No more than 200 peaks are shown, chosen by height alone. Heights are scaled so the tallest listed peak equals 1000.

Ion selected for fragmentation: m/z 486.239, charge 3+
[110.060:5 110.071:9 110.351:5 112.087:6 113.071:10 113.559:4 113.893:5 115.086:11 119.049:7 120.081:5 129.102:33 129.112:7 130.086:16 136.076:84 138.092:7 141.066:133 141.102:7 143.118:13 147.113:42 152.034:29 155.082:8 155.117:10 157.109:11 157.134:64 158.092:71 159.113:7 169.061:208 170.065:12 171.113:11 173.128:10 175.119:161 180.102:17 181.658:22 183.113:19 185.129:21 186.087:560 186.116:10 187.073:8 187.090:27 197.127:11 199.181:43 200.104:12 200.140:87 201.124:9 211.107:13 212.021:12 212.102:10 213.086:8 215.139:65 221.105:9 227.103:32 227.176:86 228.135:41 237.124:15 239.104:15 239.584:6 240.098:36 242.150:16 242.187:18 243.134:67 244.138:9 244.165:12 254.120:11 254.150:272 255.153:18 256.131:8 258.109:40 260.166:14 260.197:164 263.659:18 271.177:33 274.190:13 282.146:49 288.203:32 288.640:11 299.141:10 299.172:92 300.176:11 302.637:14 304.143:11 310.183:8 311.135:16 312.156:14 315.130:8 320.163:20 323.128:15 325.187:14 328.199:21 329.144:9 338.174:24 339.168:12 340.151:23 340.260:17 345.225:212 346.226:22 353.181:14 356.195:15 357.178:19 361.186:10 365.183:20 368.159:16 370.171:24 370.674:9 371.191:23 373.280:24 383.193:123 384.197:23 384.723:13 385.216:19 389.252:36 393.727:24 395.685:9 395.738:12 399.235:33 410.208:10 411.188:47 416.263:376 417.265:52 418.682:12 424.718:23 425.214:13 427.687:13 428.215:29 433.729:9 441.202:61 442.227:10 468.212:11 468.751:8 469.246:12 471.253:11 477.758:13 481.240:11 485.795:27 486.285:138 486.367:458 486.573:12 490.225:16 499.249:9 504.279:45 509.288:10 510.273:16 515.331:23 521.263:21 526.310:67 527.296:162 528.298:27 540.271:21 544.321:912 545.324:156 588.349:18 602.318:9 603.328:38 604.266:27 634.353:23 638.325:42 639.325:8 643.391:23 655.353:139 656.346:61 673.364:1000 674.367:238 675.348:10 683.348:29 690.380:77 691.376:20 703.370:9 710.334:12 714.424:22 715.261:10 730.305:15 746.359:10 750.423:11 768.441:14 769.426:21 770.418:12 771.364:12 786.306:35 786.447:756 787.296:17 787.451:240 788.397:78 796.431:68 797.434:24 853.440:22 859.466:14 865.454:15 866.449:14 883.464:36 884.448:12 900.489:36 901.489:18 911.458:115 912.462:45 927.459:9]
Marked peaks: y1 = 175.119, y2 = 288.203, y3 = 389.252, y4 = 504.279, y6 = 690.380, y7 = 853.440, b2 = 304.143, b3 = 441.202, b3++ = 221.105, b4 = 604.266, b4++ = 302.637, b6++ = 427.687, y1-H2O = 157.109, y1-NH3 = 158.092, y2-NH3 = 271.177, b3-H2O++ = 212.102, b4-CH4SO = 540.271, b6-H2O++ = 418.682, b7-H2O++ = 468.212, immonium H = 110.071, immonium R-NH3 = 112.087, immonium Y = 136.076
Best candidate: M[Oxidation]RHYYSVDTIR [99%]
PTMs: oxidation on M1
Formula: C63H97N19O19S
Calculated monoisotopic mass: 1455.6929 Da
Cleavages seen: 9 of 10
From protein: Bifunctional NAD(P)H-hydrate repair enzyme Nnr (nnr, P9WF11)
Location: 1-11
Taxon: Mycobacterium tuberculosis
Precursor neutral mass: 1455.695 Da
Order not shown by the fragments: M1-R2
Probable co-eluting peptide: ANLEQAGLR [z=2] - b2 = 186.087, b3 = 299.172, y3 = 345.225, y4 = 416.263, b4 = 428.215, y5 = 544.321, y6 = 673.364, y7 = 786.447, y8 = 900.489

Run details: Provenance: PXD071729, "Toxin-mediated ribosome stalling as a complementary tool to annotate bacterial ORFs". In terms of species, the sample is from Mycobacterium tuberculosis H37Rv. Proteins were digested with trypsin. Spectrometer: Orbitrap Eclipse.